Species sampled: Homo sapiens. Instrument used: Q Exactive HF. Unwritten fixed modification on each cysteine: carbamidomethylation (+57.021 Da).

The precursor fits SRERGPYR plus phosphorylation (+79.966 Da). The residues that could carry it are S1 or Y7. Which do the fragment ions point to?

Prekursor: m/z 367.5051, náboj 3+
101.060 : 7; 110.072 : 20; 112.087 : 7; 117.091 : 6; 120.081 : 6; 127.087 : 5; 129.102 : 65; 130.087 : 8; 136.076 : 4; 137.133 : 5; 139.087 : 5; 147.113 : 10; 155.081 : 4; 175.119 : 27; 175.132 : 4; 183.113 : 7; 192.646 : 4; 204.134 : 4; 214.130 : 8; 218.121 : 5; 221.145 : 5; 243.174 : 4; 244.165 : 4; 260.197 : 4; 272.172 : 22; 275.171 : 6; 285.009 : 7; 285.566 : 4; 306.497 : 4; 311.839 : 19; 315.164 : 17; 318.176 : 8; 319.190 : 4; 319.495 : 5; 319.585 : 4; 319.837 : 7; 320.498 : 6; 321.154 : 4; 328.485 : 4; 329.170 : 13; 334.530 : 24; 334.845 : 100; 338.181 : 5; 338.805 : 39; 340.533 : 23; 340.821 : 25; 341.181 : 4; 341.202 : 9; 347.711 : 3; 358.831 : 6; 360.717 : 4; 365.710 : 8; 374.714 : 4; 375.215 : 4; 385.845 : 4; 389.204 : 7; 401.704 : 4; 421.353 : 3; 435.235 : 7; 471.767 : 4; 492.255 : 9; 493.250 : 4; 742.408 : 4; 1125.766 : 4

Evidence: y6 2+ at 389.204, y3 at 435.235 and y4 at 492.255. Fits S1. Does not fit Y7. Site: S1. Peptide: S[Phospho]RERGPYR.

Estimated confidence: high, 99%
Marked peaks: immonium R-NH3 (112.087) | immonium Y (136.076) | y1 (175.119) | y3 2+ (218.121) | y7 3+ (311.839) | y2-NH3 (321.154) | precursor-H3PO4 3+ (334.845) | y2 (338.181) | y6 2+ (389.204) | y3 (435.235) | y4 (492.255) | y4 isotope (493.250)